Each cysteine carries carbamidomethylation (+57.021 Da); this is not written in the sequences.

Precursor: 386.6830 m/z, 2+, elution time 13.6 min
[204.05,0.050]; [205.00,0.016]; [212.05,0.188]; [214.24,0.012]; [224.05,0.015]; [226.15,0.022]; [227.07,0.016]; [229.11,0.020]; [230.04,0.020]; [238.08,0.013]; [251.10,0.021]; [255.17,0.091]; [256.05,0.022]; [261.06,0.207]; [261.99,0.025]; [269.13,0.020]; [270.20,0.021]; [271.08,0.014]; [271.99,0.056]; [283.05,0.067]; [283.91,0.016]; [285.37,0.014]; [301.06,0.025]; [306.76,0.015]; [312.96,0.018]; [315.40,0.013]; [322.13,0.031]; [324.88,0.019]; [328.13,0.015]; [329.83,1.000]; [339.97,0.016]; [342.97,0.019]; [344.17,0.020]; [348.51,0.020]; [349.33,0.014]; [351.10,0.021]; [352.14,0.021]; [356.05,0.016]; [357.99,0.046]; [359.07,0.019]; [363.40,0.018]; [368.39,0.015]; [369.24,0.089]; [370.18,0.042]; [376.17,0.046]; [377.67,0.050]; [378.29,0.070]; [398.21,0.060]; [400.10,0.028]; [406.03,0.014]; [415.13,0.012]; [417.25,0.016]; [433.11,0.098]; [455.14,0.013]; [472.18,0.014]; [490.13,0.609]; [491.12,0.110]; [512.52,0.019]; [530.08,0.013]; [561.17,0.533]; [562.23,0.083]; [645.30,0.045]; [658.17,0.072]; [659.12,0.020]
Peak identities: y2 +GK 204.05, y3 +G 261.06, y4 +D 376.17, y5 +G 433.11, y6 +G 490.13, y7 +A 561.17, y8 +P 658.17, y8++ 329.83, b3 +GGP 212.05, b4 +A 283.05, b5-H2O 322.13, a4 255.17, p-H2O++ 377.67, y6 isotope 491.12, y7 isotope 562.23, y8 isotope 659.12
Likeliest peptide: GGPAGGDGGK
Certainty: 99%
Elemental formula: C30H49N11O13 | Monoisotopic mass: 771.3511 Da | Mass error: +0.4 ppm | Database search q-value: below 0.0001 | Neutral mass: 771.351 Da

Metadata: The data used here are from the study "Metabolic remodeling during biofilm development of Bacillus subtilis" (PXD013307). The biological source of the sample is Bacillus subtilis subsp. subtilis NCIB 3610 = ATCC 6051 = DSM 10. Recorded for this sample: strain: NCIB 3610; material: pellicle biofilm cells; time: 28 h. Protease used: trypsin. The method of fragmentation was HCD. Fragments were measured at unit resolution, so match them within 0.5 m/z.